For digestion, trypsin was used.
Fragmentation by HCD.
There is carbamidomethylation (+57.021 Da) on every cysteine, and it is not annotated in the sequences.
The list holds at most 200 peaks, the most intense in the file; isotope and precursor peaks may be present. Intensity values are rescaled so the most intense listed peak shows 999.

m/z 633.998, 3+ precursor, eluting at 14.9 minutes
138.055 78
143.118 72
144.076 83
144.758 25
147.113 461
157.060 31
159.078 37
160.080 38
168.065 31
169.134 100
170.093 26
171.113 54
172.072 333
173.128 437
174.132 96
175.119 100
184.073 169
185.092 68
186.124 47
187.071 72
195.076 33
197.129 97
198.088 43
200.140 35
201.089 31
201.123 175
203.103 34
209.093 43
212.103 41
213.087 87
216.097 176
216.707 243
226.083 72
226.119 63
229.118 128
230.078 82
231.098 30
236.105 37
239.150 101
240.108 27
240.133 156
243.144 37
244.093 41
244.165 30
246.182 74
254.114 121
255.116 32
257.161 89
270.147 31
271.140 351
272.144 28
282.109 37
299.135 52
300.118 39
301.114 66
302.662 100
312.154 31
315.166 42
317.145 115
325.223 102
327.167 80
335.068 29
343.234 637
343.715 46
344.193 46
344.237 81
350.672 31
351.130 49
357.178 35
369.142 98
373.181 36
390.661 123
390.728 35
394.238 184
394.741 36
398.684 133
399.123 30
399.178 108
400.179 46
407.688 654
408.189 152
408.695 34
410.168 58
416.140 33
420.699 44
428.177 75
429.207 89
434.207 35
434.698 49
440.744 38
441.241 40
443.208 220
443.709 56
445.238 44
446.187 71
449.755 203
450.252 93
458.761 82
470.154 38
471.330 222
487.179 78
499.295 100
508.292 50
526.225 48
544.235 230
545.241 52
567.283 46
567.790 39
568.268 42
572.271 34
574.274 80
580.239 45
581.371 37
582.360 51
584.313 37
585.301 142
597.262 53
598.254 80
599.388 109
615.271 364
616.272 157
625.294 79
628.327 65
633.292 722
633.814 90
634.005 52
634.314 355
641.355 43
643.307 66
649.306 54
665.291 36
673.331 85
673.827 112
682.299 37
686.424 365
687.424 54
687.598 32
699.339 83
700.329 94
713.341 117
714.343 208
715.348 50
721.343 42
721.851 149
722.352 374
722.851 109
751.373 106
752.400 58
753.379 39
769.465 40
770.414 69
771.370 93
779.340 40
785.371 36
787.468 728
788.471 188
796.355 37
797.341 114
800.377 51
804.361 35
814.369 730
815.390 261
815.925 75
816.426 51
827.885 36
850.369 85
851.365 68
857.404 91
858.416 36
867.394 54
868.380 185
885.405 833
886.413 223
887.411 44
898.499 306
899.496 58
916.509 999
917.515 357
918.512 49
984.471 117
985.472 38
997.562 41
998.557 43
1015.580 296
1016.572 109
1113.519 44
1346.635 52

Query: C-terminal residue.
The residue is lysine (K).

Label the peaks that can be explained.
y1 +K = 147.113 | y2 +V = 246.182 | y3 +P = 343.234 | y4 +K = 471.330 | y5 +Q = 599.388 | y6 +S = 686.424 | y6^2 = 343.715 | y7 +T = 787.468 | y7^2 = 394.238 | y8 +E = 916.509 | y8^2 = 458.761 | y9 +V = 1015.580 | y9^2 = 508.292 | y14^2 = 751.373 | b2 +NG = 172.072 | b3 +V = 271.140 | b6 +KGE = 585.301 | b7 +N = 699.339 | b8 +D = 814.369 | b8^2 = 407.688 | b9 +A = 885.405 | b9^2 = 443.208 | b10 +V = 984.471 | b11 +E = 1113.519 | y3-H2O = 325.223 | y5-NH3 = 582.360 | y7-H2O = 769.465 | y8-H2O = 898.499 | y8-H2O^2 = 449.755 | y9-H2O = 997.562 | y9-NH3 = 998.557 | b3-NH3 = 254.114 | b6-H2O = 567.283 | b6-NH3 = 568.268 | b8-H2O = 796.355 | b8-NH3 = 797.341 | b8-H2O^2 = 398.684 | b8-NH3^2 = 399.178 | b9-H2O = 867.394 | b9-NH3 = 868.380 | b9-H2O^2 = 434.207 | b9-NH3^2 = 434.698 | a2 = 144.076 | a3 = 243.144 | p-NH3^3 = 628.327 | int AV-CO = 143.118 | int GE-CO = 159.078 | int PV-CO = 169.134 | int AV = 171.113 | int KG = 186.124 | int GE = 187.071 | int PV = 197.129 | int SQ-H2O = 198.088 | int VE-CO = 201.123 | int ET-CO = 203.103 | int ET-H2O = 213.087 | int SQ = 216.097 | int EN-H2O = 226.083 | int VE = 229.118 | int ND = 230.078 | int ET = 231.098 | int EN = 244.093 | int QK = 257.161 | int TSQ-H2O = 299.135 | int GEN = 301.114 | int KGE = 315.166 | int TSQ = 317.145 | int SQK = 344.193 | int GEND = 416.140 | int KGEN = 429.207 | int TSQK = 445.238 | int ETSQ = 446.187 | b3-NH3 13C = 255.116 | b3 13C = 272.144 | y3 13C = 344.237 | y7^2 13C = 394.741 | b8^2 13C = 408.189 | b9^2 13C = 443.709 | y8-H2O^2 13C = 450.252 | y6 13C = 687.424 | y7 13C = 788.471 | b9 13C = 886.413 | b9 13C2 = 887.411 | y8-H2O 13C = 899.496 | y8 13C = 917.515 | y8 13C2 = 918.512 | b10 13C = 985.472

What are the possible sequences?
NGVKGENDAVETSQKPVK
Estimated confidence: 0.99

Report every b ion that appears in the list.
b2, b3, b6, b7, b8, b9, b10 and b11.

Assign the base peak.
The peak at m/z 916.509 is assigned to y8, which represents the last 8 residues (ETSQKPVK), charge 1+.

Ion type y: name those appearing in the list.
y1, y2, y3, y4, y5, y6, y7, y8, y9 and y14.